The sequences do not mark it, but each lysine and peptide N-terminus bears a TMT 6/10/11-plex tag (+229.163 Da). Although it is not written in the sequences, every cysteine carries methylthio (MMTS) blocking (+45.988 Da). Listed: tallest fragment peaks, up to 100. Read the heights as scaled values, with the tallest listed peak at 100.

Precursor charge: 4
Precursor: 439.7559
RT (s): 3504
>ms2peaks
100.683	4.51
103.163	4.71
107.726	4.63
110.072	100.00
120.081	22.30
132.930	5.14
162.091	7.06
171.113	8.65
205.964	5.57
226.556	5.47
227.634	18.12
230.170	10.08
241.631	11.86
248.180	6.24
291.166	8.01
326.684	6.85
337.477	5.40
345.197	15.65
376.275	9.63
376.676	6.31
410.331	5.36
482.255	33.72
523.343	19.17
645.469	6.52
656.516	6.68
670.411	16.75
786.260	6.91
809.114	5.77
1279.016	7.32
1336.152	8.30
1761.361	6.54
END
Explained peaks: 376.28 -> y1 | 523.34 -> y2 | 670.41 -> y3 | 345.20 -> b1 | 482.26 -> b2 | 241.63 -> b2(2+) | 291.17 -> b3(2+) | 326.68 -> b4(2+) | 171.11 -> VA internal | 110.07 -> imm(H) | 120.08 -> imm(F) | 230.17 -> tag ion
Proposed peptide: N(+0.98)HVAVPTHFFK (99%)
Formula: C78[13C]8H128N18[15N]2O19 | Mass error: +4.0 ppm | Matched intensity: 67% | Backbone bonds with an ion: 7 of 10 | Source protein: Endonuclease (ENDOG, G1TKJ9) | Stretches of unproven order: V5-H8

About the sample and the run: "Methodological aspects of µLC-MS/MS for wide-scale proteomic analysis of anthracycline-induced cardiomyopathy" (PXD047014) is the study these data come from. Species sampled: Oryctolagus cuniculus. The digestion used trypsin. Peptides were fragmented with HCD and the spectra were recorded on Q Exactive.